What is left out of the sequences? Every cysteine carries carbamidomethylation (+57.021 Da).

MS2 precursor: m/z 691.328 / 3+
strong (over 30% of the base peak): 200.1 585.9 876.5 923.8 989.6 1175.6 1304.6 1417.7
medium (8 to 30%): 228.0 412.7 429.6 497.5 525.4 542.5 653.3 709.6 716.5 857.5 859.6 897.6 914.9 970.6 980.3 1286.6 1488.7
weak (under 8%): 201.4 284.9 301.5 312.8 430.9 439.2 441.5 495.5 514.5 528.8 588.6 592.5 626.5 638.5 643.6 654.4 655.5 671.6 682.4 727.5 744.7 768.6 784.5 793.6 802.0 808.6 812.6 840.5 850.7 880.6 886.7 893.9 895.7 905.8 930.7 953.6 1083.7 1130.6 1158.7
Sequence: LIGADNAIEWICMGSEHR
Confidence in the match: 0.99
Calculated monoisotopic mass: 2070.9615 Da; Matched intensity: 65%; Measured neutral mass: 2070.962 Da; Residues whose order the peaks leave open: G3-A4, M13-R18
Identified fragments:
y8 2+ 495.5
b10 2+ 542.5
y9 2+ 588.6
b7-NH3 638.5
y10 2+ 653.3
b7 655.5
y11 2+ 709.6
y6 716.5
b8 768.6
y13 2+ 802.0
y14 2+ 859.6
y7 876.5
b9 897.6
y16 2+ 923.8
y17 2+ 980.3
y8 989.6
b10 1083.7
y9 1175.6
y10-H2O 1286.6
y10 1304.6
y11 1417.7
y12 1488.7

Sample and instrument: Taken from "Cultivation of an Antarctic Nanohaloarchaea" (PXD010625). The sample: run type: fraction series; organism: Candidatus Nanohaloarchaeum antarcticus with Halorubrum lacusprofundi (enrichment co-culture); material: cells (whole cell protein extract); extract: SDS-PAGE gel slice, in-gel trypsin digest; fraction: gel slice 52-95 kDa. The digestion used trypsin. For these measurements the instrument was Orbitrap Fusion Lumos. Expect fragment mass errors of up to 0.5 m/z.